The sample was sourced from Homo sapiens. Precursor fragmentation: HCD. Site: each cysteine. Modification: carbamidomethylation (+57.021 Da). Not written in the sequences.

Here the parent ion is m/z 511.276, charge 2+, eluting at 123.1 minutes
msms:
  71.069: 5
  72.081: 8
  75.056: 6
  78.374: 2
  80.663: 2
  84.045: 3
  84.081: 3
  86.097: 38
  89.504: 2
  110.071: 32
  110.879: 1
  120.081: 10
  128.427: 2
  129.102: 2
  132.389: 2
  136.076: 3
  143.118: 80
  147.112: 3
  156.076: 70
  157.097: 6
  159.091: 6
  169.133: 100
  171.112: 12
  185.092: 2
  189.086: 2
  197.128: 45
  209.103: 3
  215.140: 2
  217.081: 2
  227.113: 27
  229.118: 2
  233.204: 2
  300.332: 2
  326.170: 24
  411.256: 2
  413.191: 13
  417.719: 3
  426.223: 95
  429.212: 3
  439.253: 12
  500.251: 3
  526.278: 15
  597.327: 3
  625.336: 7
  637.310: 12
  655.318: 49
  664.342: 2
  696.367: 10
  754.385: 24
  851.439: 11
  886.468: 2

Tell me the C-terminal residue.
H = histidine.

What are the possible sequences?
GIPVELWAH
Estimated confidence: high, 99%

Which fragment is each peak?
internal PV-CO 169.13, y7++ 426.22, a2+ 143.12, y1+ 156.08, y5+ 655.32, internal PV 197.13, imm(L/I) 86.10, imm(H) 110.07, y2+ 227.11, y6+ 754.39, internal PVE 326.17, y4+ 526.28, y3+ 413.19, b2+ 171.11, internal IPVE 439.25, y5-H2O+ 637.31, y7+ 851.44, internal PVELWA 696.37, imm(V) 72.08, internal PVELW 625.34, imm(W) 159.09, internal ELWA 500.25, y2-H2O+ 209.10, imm(E-H2O) 84.05, internal ELW 429.21, internal VE 229.12

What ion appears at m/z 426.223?
m/z 426.223 represents y7++, namely the last 7 residues (PVELWAH), charge 2+.

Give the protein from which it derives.
HEAT repeat-containing protein 1 (HEATR1, Q9H583), residues 762 to 770.

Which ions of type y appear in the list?
y1, y2, y3, y4, y5, y6 and y7.